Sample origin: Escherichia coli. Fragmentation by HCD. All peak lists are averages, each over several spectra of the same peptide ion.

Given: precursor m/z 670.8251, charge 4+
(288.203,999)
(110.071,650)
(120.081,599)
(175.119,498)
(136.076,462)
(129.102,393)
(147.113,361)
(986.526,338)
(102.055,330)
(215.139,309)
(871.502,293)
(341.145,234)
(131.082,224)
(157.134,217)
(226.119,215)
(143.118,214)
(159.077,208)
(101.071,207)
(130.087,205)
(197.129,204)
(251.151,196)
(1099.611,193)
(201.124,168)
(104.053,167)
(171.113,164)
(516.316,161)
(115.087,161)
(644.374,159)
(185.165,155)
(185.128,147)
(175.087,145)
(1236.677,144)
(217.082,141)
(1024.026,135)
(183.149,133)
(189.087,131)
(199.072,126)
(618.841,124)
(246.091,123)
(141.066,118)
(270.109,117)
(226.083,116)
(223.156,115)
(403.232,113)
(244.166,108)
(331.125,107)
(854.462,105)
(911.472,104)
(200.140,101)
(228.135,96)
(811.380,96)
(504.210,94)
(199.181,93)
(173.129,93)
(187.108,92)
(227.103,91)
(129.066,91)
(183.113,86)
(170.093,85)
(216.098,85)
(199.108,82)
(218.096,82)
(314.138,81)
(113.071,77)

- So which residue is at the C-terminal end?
  Arginine, written R.

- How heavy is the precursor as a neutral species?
  The neutral mass is 2679.271 Da, from (m/z − 1.00728) × 4.

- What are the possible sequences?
  ASENMTPQDYIGHHLN[Deamidated]NLQLDLR
Probability correct: 95%

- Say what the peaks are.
  101.071 [immonium Q]; 102.055 [immonium E]; 104.053 [immonium M]; 110.071 [immonium H]; 131.082 [a2]; 136.076 [immonium Y]; 141.066 [b2-H2O]; 143.118 [IG-CO internal]; 159.077 [b2]; 171.113 [IG internal]; 175.119 [y1]; 189.087 [SE-CO internal]; 199.072 [SE-H2O internal]; 199.108 [TP internal]; 200.140 [NL-CO internal]; 217.082 [SE internal]; 218.096 [NM-CO internal]; 223.156 [HL-CO internal]; 226.119 [PQ internal]; 228.135 [NL internal]; 246.091 [NM internal]; 251.151 [HL internal]; 270.109 [b3-H2O]; 288.203 [y2]; 331.125 [SEN internal]; 341.145 [PQD internal]; 403.232 [y3]; 504.210 [PQDY internal]; 516.316 [y4]; 618.841 [y10²⁺]; 644.374 [y5]; 871.502 [y7]; 911.472 [y15²⁺]; 986.526 [y8]; 1024.026 [y17²⁺]; 1099.611 [y9]; 1236.677 [y10]

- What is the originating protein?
  ATP synthase subunit a (atpB, P0AB98), residues 2 to 24.

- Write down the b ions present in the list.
  b2.

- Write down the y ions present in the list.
  y1, y2, y3, y4, y5, y7, y8, y9, y10, y15 and y17.

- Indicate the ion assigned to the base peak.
  The signal at m/z 288.203 corresponds to y2, namely the last 2 residues (LR), charge 1+.